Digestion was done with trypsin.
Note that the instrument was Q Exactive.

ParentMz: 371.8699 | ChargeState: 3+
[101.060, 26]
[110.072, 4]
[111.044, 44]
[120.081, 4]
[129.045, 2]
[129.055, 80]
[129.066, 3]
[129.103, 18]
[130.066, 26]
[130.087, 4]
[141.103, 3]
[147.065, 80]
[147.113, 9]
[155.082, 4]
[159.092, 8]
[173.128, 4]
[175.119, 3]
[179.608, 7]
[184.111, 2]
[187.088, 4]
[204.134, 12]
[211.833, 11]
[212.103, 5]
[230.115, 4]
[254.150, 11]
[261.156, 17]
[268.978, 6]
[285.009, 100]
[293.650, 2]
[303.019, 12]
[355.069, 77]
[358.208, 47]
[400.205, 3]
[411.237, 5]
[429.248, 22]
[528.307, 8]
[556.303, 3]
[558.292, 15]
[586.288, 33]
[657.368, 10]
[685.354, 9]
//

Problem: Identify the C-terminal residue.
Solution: K = lysine.

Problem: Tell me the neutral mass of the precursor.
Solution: In daltons, 1112.588, from (m/z − 1.00728) × 3.

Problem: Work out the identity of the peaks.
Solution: 147.113 = y1 +K | 204.134 = y2 +G | 261.156 = y3 +G | 358.208 = y4 +P | 179.608 = y4^2+ | 429.248 = y5 +A | 528.307 = y6 +V | 400.205 = b3 +RGW | 586.288 = b4 +W | 293.650 = b4^2+ | 685.354 = b5 +V | 129.103 = y1-H2O | 130.087 = y1-NH3 | 558.292 = a4 | 212.103 = PGG internal | 159.092 = immonium W

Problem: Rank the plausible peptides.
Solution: RGWWVAPGGK (0.99)

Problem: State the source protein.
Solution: Uncharacterized Nudix hydrolase YvcI (yvcI, O06972), residues 26 to 35.

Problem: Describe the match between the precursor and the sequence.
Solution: Compared with the calculated m/z (371.8699), the error amounts to -0.1 ppm.

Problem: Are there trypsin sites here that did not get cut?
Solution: 1 missed, following R1.

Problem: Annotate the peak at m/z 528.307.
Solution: The signal at m/z 528.307 is annotated y6: the last 6 residues (VAPGGK), charge 1+.